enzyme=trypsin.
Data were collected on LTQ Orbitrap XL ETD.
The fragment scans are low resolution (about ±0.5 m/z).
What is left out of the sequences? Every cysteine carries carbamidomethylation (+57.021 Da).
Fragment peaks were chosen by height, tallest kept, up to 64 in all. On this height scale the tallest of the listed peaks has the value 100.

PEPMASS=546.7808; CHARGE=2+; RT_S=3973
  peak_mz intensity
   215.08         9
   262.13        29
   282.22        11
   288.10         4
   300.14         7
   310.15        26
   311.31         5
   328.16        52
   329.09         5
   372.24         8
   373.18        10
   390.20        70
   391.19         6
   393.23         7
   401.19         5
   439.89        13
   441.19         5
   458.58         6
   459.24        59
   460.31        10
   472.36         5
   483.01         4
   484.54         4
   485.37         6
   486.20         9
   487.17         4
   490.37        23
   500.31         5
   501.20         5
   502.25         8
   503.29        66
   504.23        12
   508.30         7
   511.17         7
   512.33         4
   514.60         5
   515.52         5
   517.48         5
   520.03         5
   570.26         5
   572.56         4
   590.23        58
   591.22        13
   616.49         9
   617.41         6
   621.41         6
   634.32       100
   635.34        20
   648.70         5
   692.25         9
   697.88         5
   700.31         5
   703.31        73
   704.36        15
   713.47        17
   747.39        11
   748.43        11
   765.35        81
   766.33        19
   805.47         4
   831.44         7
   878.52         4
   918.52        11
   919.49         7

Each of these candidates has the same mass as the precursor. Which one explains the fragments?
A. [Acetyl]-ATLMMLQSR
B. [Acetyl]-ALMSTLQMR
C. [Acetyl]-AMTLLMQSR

A, peptide [Acetyl]-ATLMMLQSR. Number of matched b and y ions: 15 for A, 3 for B and 10 for C.

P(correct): 99%
Peak identities:
* 215.08 = b(2)
* 262.13 = y(2)
* 300.14 = a(3)
* 310.15 = b(3)-H2O
* 328.16 = b(3)
* 372.24 = y(3)-H2O
* 373.18 = y(3)-NH3
* 390.20 = y(3)
* 391.19 = y(3) isotope
* 439.89 = y(7)²⁺
* 441.19 = b(4)-H2O
* 459.24 = b(4)
* 460.31 = b(4) isotope
* 486.20 = y(4)-NH3
* 490.37 = y(8)²⁺
* 503.29 = y(4)
* 504.23 = y(4) isotope
* 590.23 = b(5)
* 591.22 = b(5) isotope
* 634.32 = y(5)
* 635.34 = y(5) isotope
* 703.31 = b(6)
* 704.36 = b(6) isotope
* 747.39 = y(6)-H2O
* 765.35 = y(6)
* 766.33 = y(6) isotope
* 831.44 = b(7)
* 878.52 = y(7)
* 918.52 = b(8)
* 919.49 = b(8) isotope